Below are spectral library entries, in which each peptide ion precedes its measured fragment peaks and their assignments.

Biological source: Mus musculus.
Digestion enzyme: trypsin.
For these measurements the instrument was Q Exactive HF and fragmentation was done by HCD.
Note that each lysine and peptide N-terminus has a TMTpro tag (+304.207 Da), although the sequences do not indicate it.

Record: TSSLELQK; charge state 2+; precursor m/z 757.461
118.105	20	?
173.150	37	?
175.119	41	?
179.170	61	?
230.165	20	?
230.171	392	?
232.177	85	?
233.181	165	?
233.187	53	?
243.134	22	LE internal
305.215	304	intact tag
362.237	53	?
378.269	53	a1
388.252	41	?
388.288	162	?
406.262	340	b1
434.258	24	?
450.318	26	?
451.321	662	y1
475.286	45	b2-H2O
493.295	161	b2
552.334	53	a3
561.368	36	y2-H2O
562.317	87	b3-H2O
562.353	116	y2-NH3
579.381	372	y2
580.328	338	b3
660.369	66	?
665.417	150	a4
675.403	92	b4-H2O
692.466	469	y3
693.413	304	b4
748.455	99	prec-H2O^2+
794.461	144	a5
803.499	22	y4-H2O
804.445	51	b5-H2O
821.508	232	y4
822.456	999	b5
907.547	57	a6
917.527	20	b6-H2O
934.542	20	?
934.593	91	y5
935.541	512	b6
952.568	97	?
1021.624	89	y6
1035.604	48	a7
1063.599	408	b7
1081.609	86	?
1108.658	168	y7
1129.629	23	?
1209.707	93	?
1281.738	54	?
1282.743	57	?
1284.751	81	?
1334.759	48	?
1335.759	72	?
1338.761	56	?
1340.777	24	?
1341.777	53	?
1351.784	257	?
1352.779	398	?
1353.776	604	?
1356.786	340	?
1358.794	419	?
Assignment confidence: 0.99